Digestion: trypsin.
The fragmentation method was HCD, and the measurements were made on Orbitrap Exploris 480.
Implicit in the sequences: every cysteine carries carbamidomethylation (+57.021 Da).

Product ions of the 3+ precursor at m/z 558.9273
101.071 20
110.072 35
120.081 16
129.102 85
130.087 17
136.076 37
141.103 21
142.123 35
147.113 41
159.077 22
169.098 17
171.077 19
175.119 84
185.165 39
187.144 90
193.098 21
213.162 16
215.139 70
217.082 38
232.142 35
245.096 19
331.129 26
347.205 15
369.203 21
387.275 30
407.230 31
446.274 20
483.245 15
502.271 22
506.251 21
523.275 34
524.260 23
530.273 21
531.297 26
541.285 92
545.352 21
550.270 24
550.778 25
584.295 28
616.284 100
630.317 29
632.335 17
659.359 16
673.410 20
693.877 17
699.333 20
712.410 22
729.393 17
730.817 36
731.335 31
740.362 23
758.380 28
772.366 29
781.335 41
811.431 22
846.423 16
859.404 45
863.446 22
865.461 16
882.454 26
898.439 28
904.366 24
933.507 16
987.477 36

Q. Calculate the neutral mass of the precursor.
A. In daltons, 1673.760, from (m/z − 1.00728) × 3.

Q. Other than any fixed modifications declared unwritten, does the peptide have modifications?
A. Yes. Present: oxidation on M7.

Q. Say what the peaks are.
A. 175.119 (y1 +R), 232.142 (y2 +G), 369.203 (y3 +H), 483.245 (y4 +N), 630.317 (y5 +F), 758.380 (y6 +Q), 859.404 (y7 +T), 987.477 (y9 +GA), 616.284 (y11++ +PM(+15.99)), 730.817 (y14++ +GGD), 781.335 (y15++ +T), 215.139 (b2 +IT), 187.144 (a2), 101.071 (imm. Q), 110.072 (imm. H), 120.081 (imm. F)

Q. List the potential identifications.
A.
- ITGGDPM(+15.99)GATQFNHGR: very strong

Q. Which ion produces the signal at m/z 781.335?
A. The peak at m/z 781.335 comes from y15++, that is, the last 15 residues (TGGDPMGATQFNHGR), charge 2+.

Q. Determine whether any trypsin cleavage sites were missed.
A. Missed cleavages: none.

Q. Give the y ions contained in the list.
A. y1, y2, y3, y4, y5, y6, y7, y9, y11, y14 and y15.

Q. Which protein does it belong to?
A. Probable sugar-binding periplasmic protein (RL2796, Q1MFI8, Rhizobium johnstonii), residues 75 to 90; it is shared, with other genes numbering 11.